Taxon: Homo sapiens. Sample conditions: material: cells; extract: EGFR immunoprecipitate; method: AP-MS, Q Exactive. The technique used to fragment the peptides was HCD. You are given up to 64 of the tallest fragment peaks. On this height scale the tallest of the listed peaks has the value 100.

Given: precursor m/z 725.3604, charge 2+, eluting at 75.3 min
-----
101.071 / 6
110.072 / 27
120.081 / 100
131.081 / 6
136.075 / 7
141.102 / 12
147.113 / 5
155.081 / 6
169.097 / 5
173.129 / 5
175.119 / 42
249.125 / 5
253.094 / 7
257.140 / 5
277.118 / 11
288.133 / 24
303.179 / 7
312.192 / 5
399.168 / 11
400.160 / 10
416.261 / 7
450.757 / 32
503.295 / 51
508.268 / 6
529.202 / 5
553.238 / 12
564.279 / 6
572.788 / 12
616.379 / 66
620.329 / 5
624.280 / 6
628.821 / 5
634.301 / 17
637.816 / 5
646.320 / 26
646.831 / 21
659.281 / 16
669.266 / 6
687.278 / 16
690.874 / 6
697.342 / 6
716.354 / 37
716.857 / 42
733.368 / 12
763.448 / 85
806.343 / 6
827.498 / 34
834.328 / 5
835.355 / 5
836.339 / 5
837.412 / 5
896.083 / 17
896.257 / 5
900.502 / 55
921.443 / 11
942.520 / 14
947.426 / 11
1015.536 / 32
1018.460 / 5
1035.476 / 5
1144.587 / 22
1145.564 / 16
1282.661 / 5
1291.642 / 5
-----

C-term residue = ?
Residue: arginine (R).

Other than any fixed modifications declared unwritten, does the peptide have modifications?
No, there is none to report.

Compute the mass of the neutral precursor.
The neutral mass is 1448.706 Da, from (m/z − 1.00728) × 2.

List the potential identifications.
{"GTFEDHFLSLQR": "99%"}

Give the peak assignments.
101.071 -> immonium Q, 110.072 -> immonium H, 120.081 -> immonium F, 131.081 -> a2, 175.119 -> y1, 249.125 -> int TF, 253.094 -> int DH, 277.118 -> int FE, 288.133 -> b3-H2O, 303.179 -> y2, 400.160 -> int DHF, 416.261 -> y3, 450.757 -> y7++, 503.295 -> y4, 508.268 -> y8++, 529.202 -> int FEDH, 564.279 -> y9-NH3++, 572.788 -> y9++, 616.379 -> y5, 637.816 -> y10-NH3++, 646.320 -> y10++, 659.281 -> a6, 669.266 -> b6-H2O, 687.278 -> b6, 716.354 -> precursor-H2O++, 716.857 -> precursor-NH3++, 763.448 -> y6, 806.343 -> a7, 834.328 -> b7, 900.502 -> y7, 947.426 -> b8, 1015.536 -> y8, 1144.587 -> y9, 1291.642 -> y10